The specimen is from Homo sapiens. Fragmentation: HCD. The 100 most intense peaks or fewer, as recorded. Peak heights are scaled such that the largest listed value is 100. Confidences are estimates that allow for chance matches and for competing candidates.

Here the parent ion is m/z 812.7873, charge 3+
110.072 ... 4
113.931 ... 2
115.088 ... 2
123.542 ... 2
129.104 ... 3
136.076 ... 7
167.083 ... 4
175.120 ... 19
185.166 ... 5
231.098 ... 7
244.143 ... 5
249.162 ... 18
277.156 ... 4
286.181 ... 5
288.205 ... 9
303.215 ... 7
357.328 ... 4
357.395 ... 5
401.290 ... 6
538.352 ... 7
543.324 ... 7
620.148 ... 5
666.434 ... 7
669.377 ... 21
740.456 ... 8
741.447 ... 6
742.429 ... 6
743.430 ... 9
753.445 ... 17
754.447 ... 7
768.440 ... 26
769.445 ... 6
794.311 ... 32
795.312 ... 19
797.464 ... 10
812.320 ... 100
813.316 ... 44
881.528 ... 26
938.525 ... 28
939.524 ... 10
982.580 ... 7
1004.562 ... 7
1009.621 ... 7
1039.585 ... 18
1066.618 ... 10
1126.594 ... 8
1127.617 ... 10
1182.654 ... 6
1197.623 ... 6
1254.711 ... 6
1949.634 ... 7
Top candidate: KSRPSLQVITEASTGQSQHLIR, probability 0.99
PTMs: none
Matched intensity: 25%
Bond coverage: 11 of 21
Organism: Homo sapiens
Neutral mass: 2435.340 Da
Residues the ladder does not order: K1-Q7, V8-I9, T10-E11, G15-Q16, S17-Q18
Peak labels: 175.120 y1, 288.205 y2, 401.290 y3, 538.352 y4, 753.445 y6, 938.525 y8, 1039.585 y9, 1126.594 y10, 1197.623 y11, 797.464 b7, 1009.621 b9, 110.072 imm. H, 754.447 y6 iso1, 939.524 y8 iso1